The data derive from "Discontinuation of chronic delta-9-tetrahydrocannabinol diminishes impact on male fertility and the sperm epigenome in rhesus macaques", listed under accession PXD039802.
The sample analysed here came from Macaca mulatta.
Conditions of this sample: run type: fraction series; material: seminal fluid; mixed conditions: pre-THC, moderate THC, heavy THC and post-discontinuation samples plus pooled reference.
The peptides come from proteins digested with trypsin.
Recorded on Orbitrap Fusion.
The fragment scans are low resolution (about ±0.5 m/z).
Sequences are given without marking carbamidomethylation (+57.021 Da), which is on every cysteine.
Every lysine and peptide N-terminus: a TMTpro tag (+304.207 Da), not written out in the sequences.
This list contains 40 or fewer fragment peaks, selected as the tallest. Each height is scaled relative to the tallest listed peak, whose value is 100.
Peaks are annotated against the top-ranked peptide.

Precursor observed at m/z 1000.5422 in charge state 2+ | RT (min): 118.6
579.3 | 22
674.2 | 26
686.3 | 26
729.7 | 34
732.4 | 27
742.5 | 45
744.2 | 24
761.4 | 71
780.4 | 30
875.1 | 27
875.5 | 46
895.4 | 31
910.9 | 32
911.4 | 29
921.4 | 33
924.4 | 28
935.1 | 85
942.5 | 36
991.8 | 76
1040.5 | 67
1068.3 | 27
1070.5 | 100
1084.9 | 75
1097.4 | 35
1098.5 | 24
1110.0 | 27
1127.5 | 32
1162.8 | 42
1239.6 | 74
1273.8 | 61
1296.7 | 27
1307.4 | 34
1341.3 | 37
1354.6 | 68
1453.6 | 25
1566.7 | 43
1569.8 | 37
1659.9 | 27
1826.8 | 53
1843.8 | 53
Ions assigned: 1239.6 -> y11; 1354.6 -> y12 +D; 1453.6 -> y13 +V; 1566.7 -> y14 +L; 761.4 -> b4; 924.4 -> b5 +Y; 1569.8 -> b11; 911.4 -> y9-H2O; 991.8 -> prec-H2O++
Assignment: ELVDYFLNVATAQGR
Match confidence: 90%
Modified residues: only the fixed ones
Chemical formula: C84[13C]7H143N21[15N]2O27
Monoisotopic mass: 1999.0699 Da
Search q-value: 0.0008
Residues whose order the peaks leave open: F6-T11, A12-R15